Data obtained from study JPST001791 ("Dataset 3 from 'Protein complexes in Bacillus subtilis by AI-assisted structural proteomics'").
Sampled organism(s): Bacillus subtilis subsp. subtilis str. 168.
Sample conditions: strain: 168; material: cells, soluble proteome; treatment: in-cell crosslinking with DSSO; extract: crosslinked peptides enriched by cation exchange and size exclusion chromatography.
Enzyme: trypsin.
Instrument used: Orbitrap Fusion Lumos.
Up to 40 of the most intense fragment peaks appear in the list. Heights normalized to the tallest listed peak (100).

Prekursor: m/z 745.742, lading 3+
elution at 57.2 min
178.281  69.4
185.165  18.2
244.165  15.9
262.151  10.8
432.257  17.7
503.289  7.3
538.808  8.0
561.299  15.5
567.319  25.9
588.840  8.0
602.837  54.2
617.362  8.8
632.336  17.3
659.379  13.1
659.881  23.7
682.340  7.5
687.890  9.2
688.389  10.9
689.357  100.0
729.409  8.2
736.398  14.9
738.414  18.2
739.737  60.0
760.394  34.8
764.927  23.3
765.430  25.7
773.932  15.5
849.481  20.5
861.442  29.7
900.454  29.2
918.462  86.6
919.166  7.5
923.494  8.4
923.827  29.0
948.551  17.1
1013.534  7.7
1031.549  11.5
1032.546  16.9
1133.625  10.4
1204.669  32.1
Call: LADSHVLIVGAGALGTAGAEGLSR
Confidence in the match: almost certain, 99%
Other possibilities: nothing close
PTMs: none
Elemental formula: C96H163N29O32
Intensity explained: 78%
Protein match: Molybdopterin-synthase adenylyltransferase (moeB, O31702)
Position in protein: 22-45
Species: Bacillus subtilis
What each peak is: y(2) at 262.151; y(4) at 432.257; y(5) at 561.299; y(6) at 632.336; y(7) at 689.357; y(8) at 760.394; y(9) at 861.442; y(10) at 918.462; y(11) at 1031.549; b(7) at 736.398; b(8) at 849.481; b(9) at 948.551; b(10)++ at 503.289; b(11)++ at 538.808; b(12) at 1133.625; b(12)++ at 567.319; b(13) at 1204.669; b(13)++ at 602.837; b(14)++ at 659.379; b(15)++ at 687.890; b(16)++ at 738.414; b(17)++ at 773.932; y(10)-H2O at 900.454; y(11)-H2O at 1013.534; b(16)-H2O++ at 729.409; b(17)-H2O++ at 764.927; parent-H2O+++ at 739.737; b(15)++ iso1 at 688.389; b(17)-H2O++ iso1 at 765.430